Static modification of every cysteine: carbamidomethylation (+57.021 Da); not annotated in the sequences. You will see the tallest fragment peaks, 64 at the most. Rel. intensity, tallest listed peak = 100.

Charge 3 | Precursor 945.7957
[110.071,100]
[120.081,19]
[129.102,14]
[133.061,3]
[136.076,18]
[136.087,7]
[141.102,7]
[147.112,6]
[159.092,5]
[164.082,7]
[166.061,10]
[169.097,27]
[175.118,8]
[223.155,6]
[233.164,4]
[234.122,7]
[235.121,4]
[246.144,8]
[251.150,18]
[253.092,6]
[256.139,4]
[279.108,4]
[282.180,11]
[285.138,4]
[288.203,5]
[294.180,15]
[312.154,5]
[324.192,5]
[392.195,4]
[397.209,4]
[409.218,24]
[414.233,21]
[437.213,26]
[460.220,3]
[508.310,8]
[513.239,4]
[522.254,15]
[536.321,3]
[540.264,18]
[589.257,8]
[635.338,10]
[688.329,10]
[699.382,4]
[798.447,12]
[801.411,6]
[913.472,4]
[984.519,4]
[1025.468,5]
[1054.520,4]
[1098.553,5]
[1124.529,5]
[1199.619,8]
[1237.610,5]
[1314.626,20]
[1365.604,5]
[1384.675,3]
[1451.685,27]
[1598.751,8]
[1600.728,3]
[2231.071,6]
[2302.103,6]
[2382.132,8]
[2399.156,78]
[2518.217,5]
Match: ADIHPAYQEVLFHDTNADVYFLTR
P(correct): 99%
Mods: none
Chemical formula: C130H187N33O39
Calculated mass: 2834.3664 Da
Intensity explained: 68%
Cleavages seen: 15 of 23
Fragment ions: imm. H = 110.071; imm. F = 120.081; imm. Y = 136.076; int(PA-CO) = 141.102; int(PA) = 169.097; y_1 = 175.118; int(IH-CO) = 223.155; int(IH) = 251.150; int(HD) = 253.092; a_4 = 409.218; b_4 = 437.213; int(PAYQ) = 460.220; b_9 2+ = 513.239; y_4 = 536.321; int(PAYQE) = 589.257; int(PAYQEV) = 688.329; y_5 = 699.382; y_6 = 798.447; y_7 = 913.472; y_8 = 984.519; b_9 = 1025.468; y_9 = 1098.553; b_10 = 1124.529; b_11 = 1237.610; y_11 = 1314.626; b_12 = 1384.675; y_12 = 1451.685; y_13 = 1598.751; y_18 = 2231.071; y_19 = 2302.103; y_20-NH3 = 2382.132; y_20 = 2399.156; y_21-H2O = 2518.217

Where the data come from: Enzyme used for proteolysis: trypsin. Spectrometer: Q Exactive. Processing: isotope clusters collapsed and converted to charge 1; other peaks left as measured.